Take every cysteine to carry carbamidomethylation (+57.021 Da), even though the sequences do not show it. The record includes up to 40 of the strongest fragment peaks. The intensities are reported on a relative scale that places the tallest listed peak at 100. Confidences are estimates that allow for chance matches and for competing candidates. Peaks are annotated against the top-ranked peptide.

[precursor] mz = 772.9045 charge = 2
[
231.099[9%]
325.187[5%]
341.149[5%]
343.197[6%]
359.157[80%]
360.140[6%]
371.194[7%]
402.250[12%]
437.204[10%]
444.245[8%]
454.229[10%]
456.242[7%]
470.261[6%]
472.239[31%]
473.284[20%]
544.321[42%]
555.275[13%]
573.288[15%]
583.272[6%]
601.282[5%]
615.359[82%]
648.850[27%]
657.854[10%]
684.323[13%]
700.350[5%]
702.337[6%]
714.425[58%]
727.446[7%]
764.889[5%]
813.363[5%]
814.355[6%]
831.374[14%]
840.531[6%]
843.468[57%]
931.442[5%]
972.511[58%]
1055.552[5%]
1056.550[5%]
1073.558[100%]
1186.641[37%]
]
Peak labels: none made
Proposed sequence: unidentified

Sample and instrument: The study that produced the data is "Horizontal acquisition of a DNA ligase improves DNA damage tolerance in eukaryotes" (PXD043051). Source species: Adineta vaga. Conditions of this sample: material: whole animal soluble protein extract. Proteolytic enzyme: trypsin. MS/MS acquired on timsTOF Pro.